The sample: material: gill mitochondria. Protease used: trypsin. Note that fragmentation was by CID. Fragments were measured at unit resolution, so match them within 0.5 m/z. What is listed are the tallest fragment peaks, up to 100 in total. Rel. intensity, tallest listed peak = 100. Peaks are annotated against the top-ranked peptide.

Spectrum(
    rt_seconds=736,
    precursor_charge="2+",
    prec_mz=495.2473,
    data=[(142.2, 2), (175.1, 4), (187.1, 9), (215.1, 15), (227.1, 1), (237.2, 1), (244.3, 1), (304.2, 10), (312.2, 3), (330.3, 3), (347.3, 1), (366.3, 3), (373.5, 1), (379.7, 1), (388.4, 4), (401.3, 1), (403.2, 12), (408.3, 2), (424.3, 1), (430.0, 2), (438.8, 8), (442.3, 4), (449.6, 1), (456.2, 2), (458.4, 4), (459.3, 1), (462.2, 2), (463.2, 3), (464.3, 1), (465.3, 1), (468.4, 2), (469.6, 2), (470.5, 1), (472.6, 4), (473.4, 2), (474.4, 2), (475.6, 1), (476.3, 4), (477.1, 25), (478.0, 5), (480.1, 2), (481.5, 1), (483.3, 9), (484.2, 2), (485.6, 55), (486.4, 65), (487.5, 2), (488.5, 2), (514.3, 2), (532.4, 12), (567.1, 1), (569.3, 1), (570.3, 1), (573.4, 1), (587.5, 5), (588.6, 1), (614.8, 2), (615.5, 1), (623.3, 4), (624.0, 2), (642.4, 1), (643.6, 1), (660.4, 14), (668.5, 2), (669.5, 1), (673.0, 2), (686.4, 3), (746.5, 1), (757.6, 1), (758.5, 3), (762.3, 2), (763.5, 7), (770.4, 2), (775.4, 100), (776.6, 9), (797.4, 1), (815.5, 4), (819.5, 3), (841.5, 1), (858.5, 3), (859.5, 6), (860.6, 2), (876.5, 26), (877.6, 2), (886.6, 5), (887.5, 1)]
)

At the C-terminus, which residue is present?
Arginine [R].

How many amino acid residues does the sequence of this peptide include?
Peptide length = 8 residues.

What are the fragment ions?
175.1  y1 +R
304.2  y2 +E
403.2  y3 +V
532.4  y4 +E
660.4  y5 +Q
775.4  y6 +D
388.4  y6^2+
876.5  y7 +T
438.8  y7^2+
215.1  b2 +IT
330.3  b3 +D
458.4  b4 +Q
587.5  b5 +E
686.4  b6 +V
815.5  b7 +E
858.5  y7-18
859.5  y7-17
312.2  b3-18
187.1  a2
486.4  prec-18^2+
459.3  b4 isotope
588.6  b5 isotope
776.6  y6 isotope
860.6  y7-17 isotope
877.6  y7 isotope

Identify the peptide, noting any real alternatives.
ITDQEVER (confident, 99%)

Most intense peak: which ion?
The peak at m/z 775.4 is the ion y6, which here means the last 6 residues (DQEVER), charge 1+.

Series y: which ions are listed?
y1, y2, y3, y4, y5, y6 and y7.

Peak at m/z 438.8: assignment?
The signal at m/z 438.8 corresponds to y7^2+, namely the last 7 residues (TDQEVER), charge 2+.